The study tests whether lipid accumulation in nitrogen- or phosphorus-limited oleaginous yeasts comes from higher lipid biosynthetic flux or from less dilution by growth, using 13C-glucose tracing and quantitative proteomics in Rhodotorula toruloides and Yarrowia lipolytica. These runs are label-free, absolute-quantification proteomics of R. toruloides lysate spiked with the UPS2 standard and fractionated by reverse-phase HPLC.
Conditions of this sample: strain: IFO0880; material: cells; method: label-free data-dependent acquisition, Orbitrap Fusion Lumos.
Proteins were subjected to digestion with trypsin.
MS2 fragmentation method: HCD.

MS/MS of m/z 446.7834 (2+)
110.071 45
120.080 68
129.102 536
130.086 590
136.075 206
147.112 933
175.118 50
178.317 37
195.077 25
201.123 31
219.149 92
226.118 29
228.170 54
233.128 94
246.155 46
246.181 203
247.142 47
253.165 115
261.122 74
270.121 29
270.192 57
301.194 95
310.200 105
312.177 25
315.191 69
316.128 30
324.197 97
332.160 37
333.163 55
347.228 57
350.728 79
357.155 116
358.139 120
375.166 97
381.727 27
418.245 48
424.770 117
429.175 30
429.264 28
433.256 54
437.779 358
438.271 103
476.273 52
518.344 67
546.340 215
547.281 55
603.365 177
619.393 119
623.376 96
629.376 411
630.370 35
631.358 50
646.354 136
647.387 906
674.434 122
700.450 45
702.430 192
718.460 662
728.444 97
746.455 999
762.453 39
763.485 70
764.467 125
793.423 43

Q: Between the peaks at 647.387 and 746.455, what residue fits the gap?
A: Measured gap 99.068 versus residue mass 99.068: a match to valine (V).

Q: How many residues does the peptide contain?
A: 7 amino acid residues.

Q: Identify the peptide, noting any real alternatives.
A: LRYLTVK [high]

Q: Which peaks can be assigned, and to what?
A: y1-H2O (129.102), y1-NH3 (130.086), immonium Y (136.075), y1 (147.112), internal-TV (201.123), y2-H2O (228.170), y2 (246.181), b2-NH3 (253.165), b2 (270.192), b5-H2O++ (315.191), b5++ (324.197), y3 (347.228), y6-NH3++ (381.727), b3 (433.256), precursor-H2O++ (437.779), precursor-NH3++ (438.271), a4 (518.344), b4 (546.340), a5 (619.393), y5 (623.376), b5-H2O (629.376), b5 (647.387), a6 (718.460), b6-H2O (728.444), b6 (746.455), y6-NH3 (762.453)

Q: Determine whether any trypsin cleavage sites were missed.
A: 1 found, after R2.

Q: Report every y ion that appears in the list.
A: y1, y2, y3 and y5.

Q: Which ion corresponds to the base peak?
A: m/z 746.455 is assigned as b6, that is, the first 6 residues (LRYLTV), charge 1+.

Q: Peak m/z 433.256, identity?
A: The ion b3 accounts for m/z 433.256: the first 3 residues (LRY), charge 1+.